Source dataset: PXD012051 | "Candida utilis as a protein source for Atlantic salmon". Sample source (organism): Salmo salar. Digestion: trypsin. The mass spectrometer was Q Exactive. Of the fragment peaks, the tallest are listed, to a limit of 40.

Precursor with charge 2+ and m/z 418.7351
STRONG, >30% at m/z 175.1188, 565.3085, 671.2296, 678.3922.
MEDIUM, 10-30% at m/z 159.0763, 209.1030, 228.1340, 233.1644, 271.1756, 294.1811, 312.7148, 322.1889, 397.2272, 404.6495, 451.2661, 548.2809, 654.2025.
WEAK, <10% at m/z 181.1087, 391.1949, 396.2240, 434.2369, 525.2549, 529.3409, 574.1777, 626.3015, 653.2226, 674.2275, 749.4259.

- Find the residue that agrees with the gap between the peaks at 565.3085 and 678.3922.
  Spacing 113.0837 -> leucine or isoleucine (L/I), residue mass 113.0841.

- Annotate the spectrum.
  175.1188: y1 +R; 451.2661: y3 +YL; 565.3085: y4 +N; 678.3922: y5 +I; 749.4259: y6 +A; 159.0763: b2 +SA; 271.1756: y2-NH3; 434.2369: y3-NH3; 548.2809: y4-NH3; 228.1340: internal IN; 391.1949: internal INY

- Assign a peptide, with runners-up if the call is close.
  SAINYLR (prob. 99%)

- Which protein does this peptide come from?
  chitinase (LOC106565309, A0A1S3LA77), residues 123 to 129.

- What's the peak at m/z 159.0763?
  m/z 159.0763 represents b2, namely the first 2 residues (SA), charge 1+.

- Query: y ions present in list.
  y1, y3, y4, y5 and y6.

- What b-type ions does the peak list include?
  b2.